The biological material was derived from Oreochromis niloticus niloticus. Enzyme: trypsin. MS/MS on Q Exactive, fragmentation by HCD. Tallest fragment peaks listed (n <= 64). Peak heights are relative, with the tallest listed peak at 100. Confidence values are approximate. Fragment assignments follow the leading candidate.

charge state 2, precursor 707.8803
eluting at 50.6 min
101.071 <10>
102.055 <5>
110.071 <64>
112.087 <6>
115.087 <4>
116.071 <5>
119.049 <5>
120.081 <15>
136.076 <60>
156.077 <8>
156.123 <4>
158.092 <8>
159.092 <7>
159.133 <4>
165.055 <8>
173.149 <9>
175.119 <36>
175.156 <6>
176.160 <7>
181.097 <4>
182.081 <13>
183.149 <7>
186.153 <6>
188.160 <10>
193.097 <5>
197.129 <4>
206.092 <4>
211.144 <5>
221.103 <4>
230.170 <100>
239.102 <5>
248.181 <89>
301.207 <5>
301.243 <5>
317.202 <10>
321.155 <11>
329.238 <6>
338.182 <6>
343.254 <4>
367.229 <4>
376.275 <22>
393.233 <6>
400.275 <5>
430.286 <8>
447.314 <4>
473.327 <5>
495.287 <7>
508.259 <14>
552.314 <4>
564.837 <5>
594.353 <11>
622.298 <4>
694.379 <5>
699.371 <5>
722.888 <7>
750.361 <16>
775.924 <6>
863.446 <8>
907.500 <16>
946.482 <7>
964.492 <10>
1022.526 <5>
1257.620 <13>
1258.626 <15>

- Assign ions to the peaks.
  {"y1": 175.12, "y2": 338.18, "y4": 552.31, "y7": 907.50, "y8": 1022.53, "b1": 393.23, "b2": 508.26, "b3": 622.30, "b4": 750.36, "b5": 863.45, "b6": 964.49, "y1-NH3": 158.09, "y2-NH3": 321.16, "b6-H2O": 946.48, "prec-NH3++": 699.37, "Q immonium": 101.07, "R-NH3 immonium": 112.09, "Y immonium": 136.08, "tag ion": 230.17}

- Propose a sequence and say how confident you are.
  [TMT6plex]-YDNQLTIYR (99%)

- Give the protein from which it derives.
  Si:dkey-93h22.7 (A0A669DKJ5), residues 191 to 199.